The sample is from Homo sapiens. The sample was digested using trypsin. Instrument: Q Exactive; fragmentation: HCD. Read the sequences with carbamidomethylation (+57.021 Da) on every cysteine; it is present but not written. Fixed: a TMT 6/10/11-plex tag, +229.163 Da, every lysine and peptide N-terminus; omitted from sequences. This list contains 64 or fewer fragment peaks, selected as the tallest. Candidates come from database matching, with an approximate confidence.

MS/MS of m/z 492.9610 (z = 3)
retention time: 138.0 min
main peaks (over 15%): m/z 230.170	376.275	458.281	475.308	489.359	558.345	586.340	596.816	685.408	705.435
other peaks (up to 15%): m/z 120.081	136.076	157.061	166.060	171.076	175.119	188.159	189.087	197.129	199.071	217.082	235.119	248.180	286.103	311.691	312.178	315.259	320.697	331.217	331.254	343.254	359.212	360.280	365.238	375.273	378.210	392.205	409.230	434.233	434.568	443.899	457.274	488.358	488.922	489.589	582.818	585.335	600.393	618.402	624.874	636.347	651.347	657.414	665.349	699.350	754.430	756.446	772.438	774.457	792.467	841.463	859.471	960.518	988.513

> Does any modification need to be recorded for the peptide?
No reportable modification.

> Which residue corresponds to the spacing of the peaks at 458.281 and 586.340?
Taking the difference yields 128.059, in agreement with glutamine (Q), residue mass 128.059.

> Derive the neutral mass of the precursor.
The value is 1475.861 Da, the product of (m/z − 1.00728) and 3.

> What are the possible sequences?
LDQVSSEIK
Posterior probability: 99%
Close rivals: none

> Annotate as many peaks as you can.
376.275 y1
489.359 y2
618.402 y3
705.435 y4
792.467 y5
343.254 b1
458.281 b2
586.340 b3
685.408 b4
772.438 b5
859.471 b6
988.513 b7
600.393 y3-H2O
774.457 y5-H2O
754.430 b5-H2O
841.463 b6-H2O
315.259 a1
558.345 a3
657.414 a4
960.518 a7
189.087 internal SE-CO
199.071 internal SE-H2O
217.082 internal SE
230.170 cleaved tag

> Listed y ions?
y1, y2, y3, y4 and y5.

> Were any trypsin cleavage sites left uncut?
It has none.